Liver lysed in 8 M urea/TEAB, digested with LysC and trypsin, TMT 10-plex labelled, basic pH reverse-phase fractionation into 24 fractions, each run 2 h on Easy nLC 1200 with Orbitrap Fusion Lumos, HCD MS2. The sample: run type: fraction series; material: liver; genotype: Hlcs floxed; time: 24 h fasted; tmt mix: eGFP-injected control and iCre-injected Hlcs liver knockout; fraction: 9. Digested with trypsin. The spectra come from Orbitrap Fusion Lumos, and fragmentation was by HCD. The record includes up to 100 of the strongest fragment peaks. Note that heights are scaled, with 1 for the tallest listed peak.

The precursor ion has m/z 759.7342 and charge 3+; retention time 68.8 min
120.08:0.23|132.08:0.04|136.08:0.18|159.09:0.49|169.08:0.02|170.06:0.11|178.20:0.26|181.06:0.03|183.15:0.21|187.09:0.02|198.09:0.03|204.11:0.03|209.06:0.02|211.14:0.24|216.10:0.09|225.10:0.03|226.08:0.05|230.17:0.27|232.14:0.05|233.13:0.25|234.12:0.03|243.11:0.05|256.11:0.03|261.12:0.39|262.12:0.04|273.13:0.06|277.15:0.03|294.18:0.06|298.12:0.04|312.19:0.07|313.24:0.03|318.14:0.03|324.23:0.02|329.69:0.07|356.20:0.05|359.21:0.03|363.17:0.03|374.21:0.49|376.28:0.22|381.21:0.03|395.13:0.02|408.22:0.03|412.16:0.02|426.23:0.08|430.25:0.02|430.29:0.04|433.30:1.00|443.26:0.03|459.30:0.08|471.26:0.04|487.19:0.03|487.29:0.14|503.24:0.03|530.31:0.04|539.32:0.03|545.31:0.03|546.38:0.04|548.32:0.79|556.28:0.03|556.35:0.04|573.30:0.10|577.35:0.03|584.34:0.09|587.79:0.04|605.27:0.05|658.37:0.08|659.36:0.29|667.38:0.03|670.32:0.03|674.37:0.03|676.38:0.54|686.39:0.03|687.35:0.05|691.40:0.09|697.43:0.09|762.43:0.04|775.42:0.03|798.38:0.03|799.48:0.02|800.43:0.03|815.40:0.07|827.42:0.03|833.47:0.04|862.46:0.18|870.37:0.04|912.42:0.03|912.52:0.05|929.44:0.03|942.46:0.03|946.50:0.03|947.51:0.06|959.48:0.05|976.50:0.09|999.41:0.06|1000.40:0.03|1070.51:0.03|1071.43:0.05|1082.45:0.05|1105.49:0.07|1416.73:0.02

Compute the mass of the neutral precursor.
First m/z − 1.00728, then × 3: 2276.181 Da.

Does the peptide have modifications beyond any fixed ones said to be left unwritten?
Yes: a TMT 6/10/11-plex tag on K17.

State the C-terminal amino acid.
Lysine (K)

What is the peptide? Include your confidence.
* IPYLPITNFNQNWQDGK(+229.16), 0.99

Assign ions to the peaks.
immonium F = 120.08, immonium Y = 136.08, immonium W = 159.09, a2 = 183.15, int TN-18 = 198.09, b2 = 211.14, int TN = 216.10, intact tag = 230.17, int PY-28 = 233.13, int NF-28 = 234.12, int NQ = 243.11, int PY = 261.12, int NF = 262.12, int YL = 277.15, int PIT-18 = 294.18, int PIT = 312.19, int LPI = 324.23, y4-18^2 = 329.69, b3-18 = 356.20, int TNF = 363.17, b3 = 374.21, y1 = 376.28, int PITN = 426.23, y2 = 433.30, a4 = 459.30, int PYLP = 471.26, int WQDG = 487.19, b4 = 487.29, y3-18 = 530.31, y3 = 548.32, a5 = 556.35, int PITNF = 573.30, b5 = 584.34, y4-18 = 658.37, y4-17 = 659.36, y4 = 676.38, int PITNFN = 687.35, b6 = 697.43, y5 = 862.46, b8 = 912.52, y6-17 = 959.48, y6 = 976.50